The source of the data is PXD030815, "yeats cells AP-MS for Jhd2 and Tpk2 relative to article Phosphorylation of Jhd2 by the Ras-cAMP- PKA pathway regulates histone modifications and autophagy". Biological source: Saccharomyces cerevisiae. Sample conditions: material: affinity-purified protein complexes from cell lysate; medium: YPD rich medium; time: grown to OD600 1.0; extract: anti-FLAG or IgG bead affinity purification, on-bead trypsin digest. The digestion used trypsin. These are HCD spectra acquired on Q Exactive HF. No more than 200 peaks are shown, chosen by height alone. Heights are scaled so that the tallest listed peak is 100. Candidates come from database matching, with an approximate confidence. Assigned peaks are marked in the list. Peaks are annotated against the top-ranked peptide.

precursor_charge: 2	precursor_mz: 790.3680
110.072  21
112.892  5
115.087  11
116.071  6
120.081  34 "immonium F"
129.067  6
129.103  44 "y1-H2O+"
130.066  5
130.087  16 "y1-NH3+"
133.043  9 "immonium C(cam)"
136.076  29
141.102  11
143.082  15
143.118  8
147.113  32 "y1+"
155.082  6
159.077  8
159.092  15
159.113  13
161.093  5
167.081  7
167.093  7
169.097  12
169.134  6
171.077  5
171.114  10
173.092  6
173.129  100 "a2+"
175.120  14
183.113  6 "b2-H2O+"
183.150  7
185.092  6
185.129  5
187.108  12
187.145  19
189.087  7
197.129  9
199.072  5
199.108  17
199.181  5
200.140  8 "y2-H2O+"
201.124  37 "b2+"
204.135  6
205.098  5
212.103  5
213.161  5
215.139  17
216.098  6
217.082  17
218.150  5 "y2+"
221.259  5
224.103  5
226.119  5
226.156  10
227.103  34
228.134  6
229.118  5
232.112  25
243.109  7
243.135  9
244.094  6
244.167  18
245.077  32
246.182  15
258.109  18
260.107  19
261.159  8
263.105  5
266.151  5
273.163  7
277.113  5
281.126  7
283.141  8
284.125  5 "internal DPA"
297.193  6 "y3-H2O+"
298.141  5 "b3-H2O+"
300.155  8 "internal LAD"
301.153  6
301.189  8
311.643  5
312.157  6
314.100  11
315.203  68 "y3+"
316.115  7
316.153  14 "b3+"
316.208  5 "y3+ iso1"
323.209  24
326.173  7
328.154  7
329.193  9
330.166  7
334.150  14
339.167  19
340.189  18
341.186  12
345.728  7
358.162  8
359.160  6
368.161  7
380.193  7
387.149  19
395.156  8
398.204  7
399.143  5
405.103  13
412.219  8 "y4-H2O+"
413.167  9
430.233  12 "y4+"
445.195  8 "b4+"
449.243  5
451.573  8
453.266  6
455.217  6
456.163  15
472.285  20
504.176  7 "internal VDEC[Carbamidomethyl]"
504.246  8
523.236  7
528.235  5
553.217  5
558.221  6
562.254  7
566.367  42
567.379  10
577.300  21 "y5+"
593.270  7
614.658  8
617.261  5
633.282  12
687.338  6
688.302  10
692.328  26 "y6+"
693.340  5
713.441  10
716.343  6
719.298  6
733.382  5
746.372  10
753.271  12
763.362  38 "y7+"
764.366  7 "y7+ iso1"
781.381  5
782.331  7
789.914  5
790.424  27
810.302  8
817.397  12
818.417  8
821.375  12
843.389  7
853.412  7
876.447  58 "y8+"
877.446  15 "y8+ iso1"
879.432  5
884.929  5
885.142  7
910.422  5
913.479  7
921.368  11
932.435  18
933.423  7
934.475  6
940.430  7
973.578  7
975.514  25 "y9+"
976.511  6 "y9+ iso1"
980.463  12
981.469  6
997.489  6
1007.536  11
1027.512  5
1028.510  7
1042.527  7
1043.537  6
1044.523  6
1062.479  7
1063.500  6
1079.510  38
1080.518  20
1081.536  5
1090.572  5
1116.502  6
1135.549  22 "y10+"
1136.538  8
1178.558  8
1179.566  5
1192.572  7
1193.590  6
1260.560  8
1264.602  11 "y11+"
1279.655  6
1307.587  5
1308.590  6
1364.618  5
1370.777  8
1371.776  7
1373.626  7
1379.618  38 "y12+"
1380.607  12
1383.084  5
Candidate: TVDEC[Carbamidomethyl]VLADFDPAK, firm
Modified residues: carbamidomethylation on C5; Chemical formula: C68H106N16O25S; Matched intensity: 31%; Bonds covered: 12 of 13; From protein: Mitochondrial protein import protein MAS5 (YDJ1, P25491); Position in protein: 366-379; Organism: Saccharomyces cerevisiae; Observed mass: 1578.721 Da; Specificity: one end was not made by the enzyme; Residues whose order the peaks leave open: T1-V2